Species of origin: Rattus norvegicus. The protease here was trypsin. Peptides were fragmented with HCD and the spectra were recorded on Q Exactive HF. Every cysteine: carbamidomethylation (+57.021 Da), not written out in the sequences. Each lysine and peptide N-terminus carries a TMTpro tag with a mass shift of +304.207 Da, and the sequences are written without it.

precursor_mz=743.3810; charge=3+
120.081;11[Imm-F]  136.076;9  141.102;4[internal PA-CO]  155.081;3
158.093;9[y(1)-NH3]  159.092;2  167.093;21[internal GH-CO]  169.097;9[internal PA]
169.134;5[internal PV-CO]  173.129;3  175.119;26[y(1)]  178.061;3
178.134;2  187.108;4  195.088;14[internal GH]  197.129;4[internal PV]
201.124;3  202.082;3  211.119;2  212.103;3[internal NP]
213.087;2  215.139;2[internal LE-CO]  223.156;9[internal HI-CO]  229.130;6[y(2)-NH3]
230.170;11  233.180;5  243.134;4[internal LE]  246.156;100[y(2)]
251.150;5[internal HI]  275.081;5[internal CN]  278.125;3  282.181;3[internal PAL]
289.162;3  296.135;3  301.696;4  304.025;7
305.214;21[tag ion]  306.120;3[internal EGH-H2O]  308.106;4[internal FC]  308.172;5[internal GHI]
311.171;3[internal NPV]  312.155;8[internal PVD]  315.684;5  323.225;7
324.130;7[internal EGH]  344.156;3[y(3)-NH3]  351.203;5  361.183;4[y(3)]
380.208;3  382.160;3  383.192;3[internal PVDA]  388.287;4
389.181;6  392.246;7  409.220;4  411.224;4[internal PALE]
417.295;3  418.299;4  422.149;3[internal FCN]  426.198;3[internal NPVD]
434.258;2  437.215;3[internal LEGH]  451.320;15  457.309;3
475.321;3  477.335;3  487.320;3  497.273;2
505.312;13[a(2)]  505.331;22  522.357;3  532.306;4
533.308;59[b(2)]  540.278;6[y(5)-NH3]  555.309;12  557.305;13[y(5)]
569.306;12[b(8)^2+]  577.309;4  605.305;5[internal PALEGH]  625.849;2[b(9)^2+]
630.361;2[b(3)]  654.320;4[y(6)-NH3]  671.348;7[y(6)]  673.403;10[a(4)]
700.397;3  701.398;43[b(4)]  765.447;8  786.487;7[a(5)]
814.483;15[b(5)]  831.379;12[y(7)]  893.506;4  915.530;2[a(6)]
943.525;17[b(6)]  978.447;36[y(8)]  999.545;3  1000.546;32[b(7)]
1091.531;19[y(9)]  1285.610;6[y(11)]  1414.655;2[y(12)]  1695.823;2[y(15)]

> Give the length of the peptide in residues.
17 amino acid residues.

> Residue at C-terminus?
Arginine, R.

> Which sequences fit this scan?
PMPALEGHIFCNPVDAR
Confidence in the match: confident, 99%